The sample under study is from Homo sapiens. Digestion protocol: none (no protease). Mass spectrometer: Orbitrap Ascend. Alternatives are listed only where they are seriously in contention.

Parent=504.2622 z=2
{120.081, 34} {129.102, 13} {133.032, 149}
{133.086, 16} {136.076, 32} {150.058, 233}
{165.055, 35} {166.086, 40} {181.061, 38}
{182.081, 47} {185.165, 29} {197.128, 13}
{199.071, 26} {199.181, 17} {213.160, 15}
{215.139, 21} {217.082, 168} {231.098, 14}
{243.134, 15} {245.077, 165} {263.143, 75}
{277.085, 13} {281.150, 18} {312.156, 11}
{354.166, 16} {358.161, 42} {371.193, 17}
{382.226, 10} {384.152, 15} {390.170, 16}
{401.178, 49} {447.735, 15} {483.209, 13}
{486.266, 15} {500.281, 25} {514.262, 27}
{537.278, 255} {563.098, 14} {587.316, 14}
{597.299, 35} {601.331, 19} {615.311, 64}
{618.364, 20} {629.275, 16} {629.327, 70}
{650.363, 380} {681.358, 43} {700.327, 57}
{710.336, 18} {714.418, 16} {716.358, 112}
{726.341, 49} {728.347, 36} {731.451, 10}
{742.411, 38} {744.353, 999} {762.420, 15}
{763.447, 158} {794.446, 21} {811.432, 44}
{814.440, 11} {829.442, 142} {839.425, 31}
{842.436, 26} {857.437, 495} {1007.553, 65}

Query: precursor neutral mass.
1006.510 Da, found by subtracting 1.00728 from the m/z and multiplying the difference by 2.

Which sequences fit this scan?
DEILGRSAF (0.98)

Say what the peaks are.
120.081: Imm-F, 166.086: y1, 217.082: a2, 245.077: b2, 358.161: b3, 382.226: y7^2, 537.278: y5, 650.363: y6, 763.447: y7, 814.440: a8, 842.436: b8

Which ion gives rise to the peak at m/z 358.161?
The signal at m/z 358.161 corresponds to b3, namely the first 3 residues (DEI), charge 1+.